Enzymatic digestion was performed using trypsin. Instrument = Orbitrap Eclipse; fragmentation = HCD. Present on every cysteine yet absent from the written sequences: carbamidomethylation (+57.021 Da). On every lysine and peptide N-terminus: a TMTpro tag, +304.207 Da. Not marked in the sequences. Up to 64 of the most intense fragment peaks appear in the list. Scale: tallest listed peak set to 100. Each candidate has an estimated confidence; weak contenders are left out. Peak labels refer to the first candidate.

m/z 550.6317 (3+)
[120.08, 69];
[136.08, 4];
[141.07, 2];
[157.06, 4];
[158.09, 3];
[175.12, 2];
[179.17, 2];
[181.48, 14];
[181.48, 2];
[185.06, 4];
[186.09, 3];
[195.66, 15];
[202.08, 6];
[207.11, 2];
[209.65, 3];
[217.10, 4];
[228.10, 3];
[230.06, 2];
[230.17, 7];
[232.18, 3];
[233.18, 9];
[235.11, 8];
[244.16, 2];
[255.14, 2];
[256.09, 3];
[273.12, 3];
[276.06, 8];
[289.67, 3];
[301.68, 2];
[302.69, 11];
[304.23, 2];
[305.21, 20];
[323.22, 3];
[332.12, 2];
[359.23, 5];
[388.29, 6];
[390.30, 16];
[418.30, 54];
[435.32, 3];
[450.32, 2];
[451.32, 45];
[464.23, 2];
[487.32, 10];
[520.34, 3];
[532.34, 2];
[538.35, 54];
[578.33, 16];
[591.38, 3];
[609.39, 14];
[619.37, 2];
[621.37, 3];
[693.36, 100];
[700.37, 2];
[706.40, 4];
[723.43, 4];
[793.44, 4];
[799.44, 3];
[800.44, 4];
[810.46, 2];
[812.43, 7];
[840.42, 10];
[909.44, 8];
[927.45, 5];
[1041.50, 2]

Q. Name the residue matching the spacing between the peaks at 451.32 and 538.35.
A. The residue matching the gap of 87.03 is serine (S), residue mass 87.03.

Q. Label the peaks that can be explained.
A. 451.32 [y1 +K] | 538.35 [y2 +S] | 609.39 [y3 +A] | 723.43 [y4 +N] | 810.46 [y5 +S] | 418.30 [b1 +I] | 578.33 [b2 +C] | 693.36 [b3 +D] | 840.42 [b4 +F] | 927.45 [b5 +S] | 1041.50 [b6 +N] | 520.34 [y2-H2O] | 591.38 [y3-H2O] | 706.40 [y4-NH3] | 793.44 [y5-NH3] | 909.44 [b5-H2O] | 390.30 [a1] | 812.43 [a4] | 158.09 [internal NA-CO] | 186.09 [internal NA] | 202.08 [internal SN] | 207.11 [internal FS-CO] | 217.10 [internal FS-H2O] | 235.11 [internal FS] | 273.12 [internal SNA] | 276.06 [internal CD] | 120.08 [F immonium] | 305.21 [intact tag]

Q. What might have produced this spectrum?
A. {"ICDFSNASK": "99%"}

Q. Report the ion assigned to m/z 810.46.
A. The signal at m/z 810.46 is annotated y5: the last 5 residues (SNASK), charge 1+.